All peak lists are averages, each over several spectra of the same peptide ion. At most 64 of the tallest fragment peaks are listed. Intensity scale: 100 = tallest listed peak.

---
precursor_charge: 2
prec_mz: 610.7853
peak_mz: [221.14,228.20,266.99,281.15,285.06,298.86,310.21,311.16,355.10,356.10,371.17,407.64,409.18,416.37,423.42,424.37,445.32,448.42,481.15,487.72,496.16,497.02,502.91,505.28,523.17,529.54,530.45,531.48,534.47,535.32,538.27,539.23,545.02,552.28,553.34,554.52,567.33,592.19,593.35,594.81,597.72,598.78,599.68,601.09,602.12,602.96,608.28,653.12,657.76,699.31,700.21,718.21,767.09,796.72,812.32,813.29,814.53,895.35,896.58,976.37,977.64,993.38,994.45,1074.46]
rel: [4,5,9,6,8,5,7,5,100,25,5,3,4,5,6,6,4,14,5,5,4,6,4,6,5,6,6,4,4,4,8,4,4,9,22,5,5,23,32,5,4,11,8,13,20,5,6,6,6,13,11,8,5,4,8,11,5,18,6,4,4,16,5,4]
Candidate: INT(ph)LM(ox)ELYK (0.99)
Modifications: phosphorylation on T3 and oxidation on M5
Formula: C51H86N11O19PS
Calculated mass: 1219.5560 Da
Backbone bonds with an ion: 6 of 8
Stretches of unproven order: I1-N2, E6-L7
Peak labels:
y7-H3PO4 895.35
y7 993.38
y7-H3PO4++ 448.42
y5 699.31
b7-H3PO4 813.29
y4 552.28
y6 812.32
y2 310.21
y7 iso1 994.45
b2 228.20
b3-H3PO4 311.16
b8 1074.46
y4-NH3 535.32
b3 409.18

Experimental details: Sampled organism(s): Plasmodium falciparum. Fragmentation by CID. Fragment masses are of low resolution, good to about 0.5 m/z.